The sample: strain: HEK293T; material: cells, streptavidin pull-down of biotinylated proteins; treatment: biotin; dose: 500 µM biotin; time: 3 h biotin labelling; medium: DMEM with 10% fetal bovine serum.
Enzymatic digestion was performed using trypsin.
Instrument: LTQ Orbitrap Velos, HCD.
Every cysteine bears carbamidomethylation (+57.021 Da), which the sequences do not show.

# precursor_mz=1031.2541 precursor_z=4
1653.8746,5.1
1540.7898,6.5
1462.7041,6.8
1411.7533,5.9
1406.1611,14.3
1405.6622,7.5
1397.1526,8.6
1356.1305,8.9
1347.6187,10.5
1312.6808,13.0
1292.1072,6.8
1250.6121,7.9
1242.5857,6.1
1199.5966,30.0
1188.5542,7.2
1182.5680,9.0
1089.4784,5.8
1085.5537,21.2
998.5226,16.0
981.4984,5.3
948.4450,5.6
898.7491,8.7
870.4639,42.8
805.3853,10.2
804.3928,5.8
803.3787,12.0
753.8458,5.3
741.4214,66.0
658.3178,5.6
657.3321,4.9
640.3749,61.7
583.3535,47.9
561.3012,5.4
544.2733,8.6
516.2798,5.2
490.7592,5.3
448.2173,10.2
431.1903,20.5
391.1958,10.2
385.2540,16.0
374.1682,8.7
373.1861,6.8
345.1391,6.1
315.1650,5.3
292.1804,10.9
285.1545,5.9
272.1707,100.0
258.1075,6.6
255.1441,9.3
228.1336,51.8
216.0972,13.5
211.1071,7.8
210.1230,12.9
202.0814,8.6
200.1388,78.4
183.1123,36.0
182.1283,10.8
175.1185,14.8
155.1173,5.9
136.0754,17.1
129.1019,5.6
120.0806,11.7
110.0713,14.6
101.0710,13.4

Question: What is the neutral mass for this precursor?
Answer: 4120.987 Da; that is (m/z − 1.00728) times 4.

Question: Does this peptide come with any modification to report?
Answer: No.

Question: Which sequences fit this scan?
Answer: QVYGLNFGSKEDANVFASAMMHALEVLNSQETGPTLPR (99%)

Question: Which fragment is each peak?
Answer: a1 at 101.0710 | immonium H at 110.0713 | immonium F at 120.0806 | immonium Y at 136.0754 | y1 at 175.1185 | a2 at 200.1388 | internal NS at 202.0814 | b2-H2O at 210.1230 | b2-NH3 at 211.1071 | internal SQ at 216.0972 | b2 at 228.1336 | y2-NH3 at 255.1441 | internal QE at 258.1075 | y2 at 272.1707 | internal GLN at 285.1545 | y5²⁺ at 292.1804 | internal LNS at 315.1650 | internal SQE at 345.1391 | b3-H2O at 373.1861 | b3-NH3 at 374.1682 | y3 at 385.2540 | b3 at 391.1958 | b4-NH3 at 431.1903 | b4 at 448.2173 | y9-H2O²⁺ at 490.7592 | b5-NH3 at 544.2733 | b5 at 561.3012 | y5 at 583.3535 | y6 at 640.3749 | b6-H2O at 657.3321 | b6-NH3 at 658.3178 | y7 at 741.4214 | b14-NH3²⁺ at 753.8458 | b15-NH3²⁺ at 803.3787 | b7-H2O at 804.3928 | b7-NH3 at 805.3853 | y8 at 870.4639 | b9-H2O at 948.4450 | y9-NH3 at 981.4984 | y9 at 998.5226 | y10 at 1085.5537 | y11-NH3 at 1182.5680 | y11 at 1199.5966 | y23²⁺ at 1250.6121 | y12 at 1312.6808 | b25-NH3²⁺ at 1347.6187 | b25²⁺ at 1356.1305 | b26-NH3²⁺ at 1397.1526 | b26²⁺ at 1405.6622 | b26²⁺ 13C at 1406.1611 | y13 at 1411.7533 | y14 at 1540.7898 | y15 at 1653.8746